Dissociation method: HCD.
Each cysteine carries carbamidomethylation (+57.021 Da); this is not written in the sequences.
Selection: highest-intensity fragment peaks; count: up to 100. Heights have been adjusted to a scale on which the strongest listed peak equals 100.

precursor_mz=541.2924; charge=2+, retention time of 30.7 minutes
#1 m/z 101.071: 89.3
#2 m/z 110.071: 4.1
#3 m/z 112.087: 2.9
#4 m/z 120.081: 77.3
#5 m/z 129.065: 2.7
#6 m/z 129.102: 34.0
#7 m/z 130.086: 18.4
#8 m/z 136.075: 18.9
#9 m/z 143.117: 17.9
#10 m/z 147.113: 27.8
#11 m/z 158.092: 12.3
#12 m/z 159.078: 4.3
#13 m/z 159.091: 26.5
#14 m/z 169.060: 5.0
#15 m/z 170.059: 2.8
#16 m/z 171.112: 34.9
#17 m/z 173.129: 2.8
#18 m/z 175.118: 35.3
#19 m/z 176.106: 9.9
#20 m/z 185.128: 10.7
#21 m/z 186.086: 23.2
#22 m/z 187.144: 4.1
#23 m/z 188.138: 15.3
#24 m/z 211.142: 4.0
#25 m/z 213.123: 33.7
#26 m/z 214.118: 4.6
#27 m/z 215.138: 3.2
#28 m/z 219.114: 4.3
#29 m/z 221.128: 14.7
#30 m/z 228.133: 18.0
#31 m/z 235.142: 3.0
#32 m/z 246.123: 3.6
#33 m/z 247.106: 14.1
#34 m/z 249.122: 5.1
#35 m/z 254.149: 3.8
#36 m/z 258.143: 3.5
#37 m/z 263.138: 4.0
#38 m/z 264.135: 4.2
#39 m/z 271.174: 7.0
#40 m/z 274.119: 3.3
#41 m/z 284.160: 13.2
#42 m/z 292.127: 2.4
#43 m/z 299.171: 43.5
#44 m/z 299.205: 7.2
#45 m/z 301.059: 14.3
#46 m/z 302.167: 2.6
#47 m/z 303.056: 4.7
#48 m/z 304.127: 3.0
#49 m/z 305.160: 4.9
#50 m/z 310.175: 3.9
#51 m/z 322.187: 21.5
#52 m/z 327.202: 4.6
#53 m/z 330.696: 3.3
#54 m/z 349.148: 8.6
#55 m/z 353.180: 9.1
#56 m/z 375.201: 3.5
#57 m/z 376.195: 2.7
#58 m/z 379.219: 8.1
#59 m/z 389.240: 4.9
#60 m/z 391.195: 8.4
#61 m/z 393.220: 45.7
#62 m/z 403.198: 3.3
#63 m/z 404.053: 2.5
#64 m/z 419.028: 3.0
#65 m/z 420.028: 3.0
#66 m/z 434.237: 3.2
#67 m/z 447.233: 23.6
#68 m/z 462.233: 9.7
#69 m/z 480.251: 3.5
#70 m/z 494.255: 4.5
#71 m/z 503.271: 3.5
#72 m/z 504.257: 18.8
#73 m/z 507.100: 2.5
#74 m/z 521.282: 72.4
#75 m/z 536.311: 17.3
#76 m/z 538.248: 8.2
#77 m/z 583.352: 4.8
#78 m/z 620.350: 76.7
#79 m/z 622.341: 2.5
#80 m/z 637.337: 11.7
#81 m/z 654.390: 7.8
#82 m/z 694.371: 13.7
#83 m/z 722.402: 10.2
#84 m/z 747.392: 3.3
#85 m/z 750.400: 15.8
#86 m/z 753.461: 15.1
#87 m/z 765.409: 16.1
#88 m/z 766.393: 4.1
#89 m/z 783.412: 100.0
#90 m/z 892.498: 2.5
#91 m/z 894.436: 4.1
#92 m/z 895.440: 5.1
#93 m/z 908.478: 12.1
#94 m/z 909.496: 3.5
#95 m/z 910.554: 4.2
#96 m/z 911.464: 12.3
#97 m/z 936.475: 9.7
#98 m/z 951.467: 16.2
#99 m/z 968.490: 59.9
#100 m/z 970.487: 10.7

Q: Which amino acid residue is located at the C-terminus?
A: Residue: arginine (R).

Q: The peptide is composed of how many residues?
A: A total of 9 residues.

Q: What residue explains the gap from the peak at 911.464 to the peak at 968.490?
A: The interval measures 57.026 and matches glycine (G), residue mass 57.021.

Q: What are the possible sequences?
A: LGQYVQAFR (confidence 99%)

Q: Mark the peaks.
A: y1 = 175.118, y2 = 322.187, y3 = 393.220, y4 = 521.282, y5 = 620.350, y6 = 783.412, y7 = 911.464, y8 = 968.490, b2 = 171.112, b3 = 299.171, b4 = 462.233, y1-NH3 = 158.092, y2-NH3 = 305.160, y3-NH3 = 376.195, y4-H2O = 503.271, y4-NH3 = 504.257, y5-NH3++ = 302.167, y6-NH3 = 766.393, y7-NH3 = 894.436, y8-NH3 = 951.467, a2 = 143.117, a3 = 271.174, a4 = 434.237, internal GQ = 186.086, internal AF = 219.114, internal VQ = 228.133, internal YV-CO = 235.142, internal YV = 263.138, internal QY-CO = 264.135, internal QY = 292.127, internal GQY = 349.148, internal QYV = 391.195, immonium Q = 101.071, immonium R-NH3 = 112.087, immonium F = 120.081, immonium Y = 136.075

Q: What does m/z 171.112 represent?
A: The m/z 171.112 peak is b2, meaning the first 2 residues (LG), charge 1+.